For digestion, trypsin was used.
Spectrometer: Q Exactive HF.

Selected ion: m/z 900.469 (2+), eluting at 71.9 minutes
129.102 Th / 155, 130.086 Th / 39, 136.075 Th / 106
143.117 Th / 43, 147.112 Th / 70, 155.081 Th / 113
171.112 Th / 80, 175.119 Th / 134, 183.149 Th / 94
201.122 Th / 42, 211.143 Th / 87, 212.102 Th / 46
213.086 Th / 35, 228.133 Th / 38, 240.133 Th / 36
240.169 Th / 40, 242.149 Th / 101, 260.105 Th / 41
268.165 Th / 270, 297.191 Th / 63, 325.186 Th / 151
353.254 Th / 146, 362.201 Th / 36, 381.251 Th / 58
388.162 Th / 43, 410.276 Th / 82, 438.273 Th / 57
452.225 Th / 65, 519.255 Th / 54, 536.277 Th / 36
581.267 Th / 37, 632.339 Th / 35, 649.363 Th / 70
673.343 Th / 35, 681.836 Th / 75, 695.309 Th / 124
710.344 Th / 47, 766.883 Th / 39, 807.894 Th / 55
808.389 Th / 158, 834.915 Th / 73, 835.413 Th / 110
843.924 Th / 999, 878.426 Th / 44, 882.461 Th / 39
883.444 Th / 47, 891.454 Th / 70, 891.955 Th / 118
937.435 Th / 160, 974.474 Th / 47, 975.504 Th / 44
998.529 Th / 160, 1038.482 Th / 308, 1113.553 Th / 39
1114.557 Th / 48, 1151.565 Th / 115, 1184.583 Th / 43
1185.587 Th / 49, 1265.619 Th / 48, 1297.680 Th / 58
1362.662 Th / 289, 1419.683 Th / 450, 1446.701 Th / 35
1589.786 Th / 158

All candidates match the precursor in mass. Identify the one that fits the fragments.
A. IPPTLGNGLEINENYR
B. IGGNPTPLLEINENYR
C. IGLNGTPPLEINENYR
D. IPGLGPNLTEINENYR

IPGLGPNLTEINENYR, labeled D. How many b and y ions match? 9 for A, 9 for B, 9 for C and 21 for D.

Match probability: 0.99
Explained peaks:
136.075 imm. Y
143.117 int. GL-28
155.081 int. PG
171.112 int. GL
175.119 y1
183.149 a2
211.143 b2
212.102 int. PN
228.133 int. NL
240.169 a3
268.165 b3
325.186 int. PNL
353.254 a4
381.251 b4
410.276 a5
438.273 b5
452.225 y3
536.277 int. PGLGPN
581.267 y4
632.339 b7-17
649.363 b7
681.836 y11^2
695.309 y5
710.344 y12^2
766.883 y13^2
808.389 y6
834.915 y15-18^2
835.413 y15-17^2
843.924 y15^2
891.454 precursor-18^2
891.955 precursor-17^2
937.435 y7
975.504 b10-17
1038.482 y8
1151.565 y9
1265.619 y10
1362.662 y11
1419.683 y12
1589.786 y14